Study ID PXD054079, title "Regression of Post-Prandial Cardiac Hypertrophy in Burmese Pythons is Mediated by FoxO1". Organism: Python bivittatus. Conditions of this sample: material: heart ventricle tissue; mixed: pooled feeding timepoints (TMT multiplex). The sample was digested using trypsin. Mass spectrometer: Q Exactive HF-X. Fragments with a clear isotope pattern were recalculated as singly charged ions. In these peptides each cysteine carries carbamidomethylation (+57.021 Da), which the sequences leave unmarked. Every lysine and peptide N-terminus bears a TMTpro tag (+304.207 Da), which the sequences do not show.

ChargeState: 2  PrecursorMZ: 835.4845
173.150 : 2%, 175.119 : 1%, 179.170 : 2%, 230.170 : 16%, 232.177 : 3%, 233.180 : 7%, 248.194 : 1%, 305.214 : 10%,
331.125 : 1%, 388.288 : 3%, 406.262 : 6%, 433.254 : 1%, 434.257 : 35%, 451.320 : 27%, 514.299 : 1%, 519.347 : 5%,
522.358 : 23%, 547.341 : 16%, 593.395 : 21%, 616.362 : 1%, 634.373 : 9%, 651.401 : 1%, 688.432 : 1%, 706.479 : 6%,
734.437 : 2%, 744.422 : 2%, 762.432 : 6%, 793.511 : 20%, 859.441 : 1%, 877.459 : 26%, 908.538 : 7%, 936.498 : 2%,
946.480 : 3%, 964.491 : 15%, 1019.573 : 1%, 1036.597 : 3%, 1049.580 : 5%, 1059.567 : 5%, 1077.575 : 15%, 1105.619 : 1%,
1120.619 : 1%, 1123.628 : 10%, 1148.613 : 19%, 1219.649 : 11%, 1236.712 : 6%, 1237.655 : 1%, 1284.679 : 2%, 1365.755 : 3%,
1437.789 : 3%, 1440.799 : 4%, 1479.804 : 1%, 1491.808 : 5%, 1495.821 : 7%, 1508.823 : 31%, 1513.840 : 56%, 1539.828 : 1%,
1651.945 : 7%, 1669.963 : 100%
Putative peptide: EISQDSLAAK 0.99
Elemental formula: C60[13C]14H126N14[15N]4O24 | Monoisotopic mass: 1668.9543 Da | Mass error: +0.1 ppm | Matched intensity: 72% | Bond coverage: 9 of 9 | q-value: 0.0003 | Protein: Zona occludens protein 1 (TJP1, A0A9F5IN09) | Location: 273-282 | Neutral mass: 1668.954 Da | Residues the ladder does not order: none
Assignments:
173.150 : 2% (?), 175.119 : 1% (?), 179.170 : 2% (?), 230.170 : 16% (?), 232.177 : 3% (?), 233.180 : 7% (?), 248.194 : 1% (?), 305.214 : 10% (intact tag),
331.125 : 1% (internal-SQD), 388.288 : 3% (?), 406.262 : 6% (a1), 433.254 : 1% (?), 434.257 : 35% (b1), 451.320 : 27% (y1), 514.299 : 1% (?), 519.347 : 5% (a2),
522.358 : 23% (y2), 547.341 : 16% (b2), 593.395 : 21% (y3), 616.362 : 1% (b3-H2O), 634.373 : 9% (b3), 651.401 : 1% (?), 688.432 : 1% (?), 706.479 : 6% (y4),
734.437 : 2% (a4), 744.422 : 2% (b4-H2O), 762.432 : 6% (b4), 793.511 : 20% (y5), 859.441 : 1% (b5-H2O), 877.459 : 26% (b5), 908.538 : 7% (y6), 936.498 : 2% (a6),
946.480 : 3% (b6-H2O), 964.491 : 15% (b6), 1019.573 : 1% (y7-NH3), 1036.597 : 3% (y7), 1049.580 : 5% (a7), 1059.567 : 5% (b7-H2O), 1077.575 : 15% (b7), 1105.619 : 1% (y8-H2O),
1120.619 : 1% (a8), 1123.628 : 10% (y8), 1148.613 : 19% (b8), 1219.649 : 11% (b9), 1236.712 : 6% (y9), 1237.655 : 1% (?), 1284.679 : 2% (?), 1365.755 : 3% (?),
1437.789 : 3% (?), 1440.799 : 4% (?), 1479.804 : 1% (?), 1491.808 : 5% (?), 1495.821 : 7% (?), 1508.823 : 31% (?), 1513.840 : 56% (?), 1539.828 : 1% (?),
1651.945 : 7% (?), 1669.963 : 100% (precursor)